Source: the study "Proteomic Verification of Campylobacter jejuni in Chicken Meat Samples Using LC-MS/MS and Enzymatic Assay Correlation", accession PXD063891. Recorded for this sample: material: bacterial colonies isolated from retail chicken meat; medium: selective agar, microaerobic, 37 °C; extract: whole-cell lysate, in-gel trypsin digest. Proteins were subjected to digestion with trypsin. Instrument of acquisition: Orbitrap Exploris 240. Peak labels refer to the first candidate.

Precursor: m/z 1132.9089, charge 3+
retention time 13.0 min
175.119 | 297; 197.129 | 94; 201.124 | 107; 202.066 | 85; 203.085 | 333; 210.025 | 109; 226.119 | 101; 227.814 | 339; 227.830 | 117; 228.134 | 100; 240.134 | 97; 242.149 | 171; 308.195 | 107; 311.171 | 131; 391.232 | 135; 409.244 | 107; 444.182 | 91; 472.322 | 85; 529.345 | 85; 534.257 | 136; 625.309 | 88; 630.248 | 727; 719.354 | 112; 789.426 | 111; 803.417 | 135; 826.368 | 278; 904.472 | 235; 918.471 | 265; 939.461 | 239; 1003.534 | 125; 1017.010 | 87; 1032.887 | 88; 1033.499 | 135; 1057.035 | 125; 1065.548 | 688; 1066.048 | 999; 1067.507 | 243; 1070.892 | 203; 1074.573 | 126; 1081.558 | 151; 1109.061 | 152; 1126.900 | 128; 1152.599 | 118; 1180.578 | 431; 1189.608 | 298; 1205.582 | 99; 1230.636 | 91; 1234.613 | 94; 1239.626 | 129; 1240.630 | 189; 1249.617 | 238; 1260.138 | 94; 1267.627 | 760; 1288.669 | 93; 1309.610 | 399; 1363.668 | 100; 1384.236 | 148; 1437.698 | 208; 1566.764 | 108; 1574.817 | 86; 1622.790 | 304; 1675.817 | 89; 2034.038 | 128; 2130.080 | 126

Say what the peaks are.
175.119 y1 +R; 529.345 y4 +QII; 789.426 y6 +ME; 918.471 y7 +E; 1033.499 y8 +D; 1309.610 y10 +EF; 1437.698 y11 +K; 719.354 y11 2+; 1622.790 y13 +GQ; 1017.010 y17 2+; 2130.080 y18 +P; 1065.548 y18 2+; 1384.236 y24 2+; 1070.892 y28 3+; 630.248 b6; 826.368 b8 +PV; 939.461 b9 +I; 1067.507 b10 +Q; 534.257 b10 2+; 1180.578 b11 +L; 1267.627 b12 +S; 1574.817 b15 +PPL; 1109.061 b21 2+; 1057.035 y18-NH3 2+; 1249.617 b12-H2O; 625.309 b12-H2O 2+; 1152.599 a11; 1239.626 a12; 1126.900 prec-H2O 3+; 197.129 PV internal; 201.124 LS internal; 242.149 IQ internal; 308.195 PPL internal; 409.244 PPLT internal; 444.182 DDRG internal; 1066.048 y18 2+ isotope; 1240.630 a12 isotope

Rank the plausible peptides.
  ADDRGDPVIQLSPPLTVGQKEFDEMEQIIR (99%)